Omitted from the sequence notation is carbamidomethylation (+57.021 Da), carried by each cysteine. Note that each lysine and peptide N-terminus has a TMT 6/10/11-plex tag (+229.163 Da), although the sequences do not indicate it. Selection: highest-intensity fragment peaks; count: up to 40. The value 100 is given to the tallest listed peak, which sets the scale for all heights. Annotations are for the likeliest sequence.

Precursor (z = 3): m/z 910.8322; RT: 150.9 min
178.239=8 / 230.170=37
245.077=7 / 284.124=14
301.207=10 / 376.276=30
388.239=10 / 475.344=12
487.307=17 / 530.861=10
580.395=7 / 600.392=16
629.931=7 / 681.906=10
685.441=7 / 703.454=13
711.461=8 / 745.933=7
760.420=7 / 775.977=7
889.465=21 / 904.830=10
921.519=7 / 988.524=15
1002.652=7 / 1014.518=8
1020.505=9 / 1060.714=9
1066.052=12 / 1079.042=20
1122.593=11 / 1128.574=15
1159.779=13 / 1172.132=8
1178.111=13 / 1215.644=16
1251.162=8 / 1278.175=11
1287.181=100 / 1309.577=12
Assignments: y1 +K 376.28, y2 +V 475.34, y4 +EV 703.45, y5 +K 1060.71, y5^2+ 530.86, y6 +V 1159.78, y6^2+ 580.40, y7^2+ +V 629.93, y8^2+ +Y 711.46, y9^2+ +E 775.98, y11^2+ +MC 921.52, y13^2+ +CE 1066.05, y14^2+ +L 1122.59, y15^2+ +V 1172.13, y16^2+ +S 1215.64, b1 +A 301.21, b2 +S 388.24, b3 +V 487.31, b4 +L 600.39, b5 +C 760.42, b6 +E 889.47, b7 +M 1020.51, b9 +CE 1309.58, b13^2+ 1014.52, b14^2+ +E 1079.04, b15^2+ +V 1128.57, b16^2+ +V 1178.11, y4-H2O 685.44, parent-H2O^3+ 904.83, cleaved tag 230.17
Peptide call: ASVLCEMCEYVVKEVVK (prob. 99%)
Chemical formula: C112[13C]12H207N24[15N]3O34S3 | Theoretical neutral mass: 2729.4775 Da | Precursor mass error: -1.0 ppm | Intensity explained: 67% | Backbone bonds with an ion: 16 of 16 | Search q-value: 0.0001

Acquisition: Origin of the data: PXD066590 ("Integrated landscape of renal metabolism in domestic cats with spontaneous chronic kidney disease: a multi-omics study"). The analysed material came from Felis catus. Sample details: material: kidney medulla. Proteins were cut into peptides with trypsin. These spectra were measured on Orbitrap Fusion Lumos.